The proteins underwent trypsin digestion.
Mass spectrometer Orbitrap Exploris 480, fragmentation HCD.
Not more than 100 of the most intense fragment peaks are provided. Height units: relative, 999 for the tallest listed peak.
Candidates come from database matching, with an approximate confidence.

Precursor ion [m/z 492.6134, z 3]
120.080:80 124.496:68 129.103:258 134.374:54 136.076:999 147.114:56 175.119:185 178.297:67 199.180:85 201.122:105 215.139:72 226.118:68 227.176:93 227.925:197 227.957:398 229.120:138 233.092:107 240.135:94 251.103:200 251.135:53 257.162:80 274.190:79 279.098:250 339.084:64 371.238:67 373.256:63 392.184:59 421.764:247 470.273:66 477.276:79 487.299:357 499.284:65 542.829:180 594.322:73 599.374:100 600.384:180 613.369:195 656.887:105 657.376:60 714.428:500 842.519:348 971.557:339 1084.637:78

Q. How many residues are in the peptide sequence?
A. The peptide has 12 residues.

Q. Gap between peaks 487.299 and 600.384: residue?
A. Gap: 113.085 | Match: leucine or isoleucine (L/I) | Residue mass: 113.084

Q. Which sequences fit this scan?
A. YDLLEKNINVVR [99%]

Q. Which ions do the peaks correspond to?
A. 136.076 [immonium Y]; 175.119 [y1]; 199.180 [int. LL-CO]; 201.122 [int. DL-CO]; 227.176 [int. LL]; 229.120 [int. DL]; 251.103 [a2]; 257.162 [y2-NH3]; 274.190 [y2]; 279.098 [b2]; 373.256 [y3]; 392.184 [b3]; 421.764 [y7(2+)]; 470.273 [y4-NH3]; 477.276 [y8-H2O(2+)]; 487.299 [y4]; 542.829 [y9(2+)]; 599.374 [y10(2+)]; 600.384 [y5]; 656.887 [y11(2+)]; 714.428 [y6]; 842.519 [y7]; 971.557 [y8]; 1084.637 [y9]

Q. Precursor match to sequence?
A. Calculated m/z 492.6121 implies an error of +2.7 ppm.

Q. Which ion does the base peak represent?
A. m/z 136.076 is immonium Y: the immonium ion of tyrosine.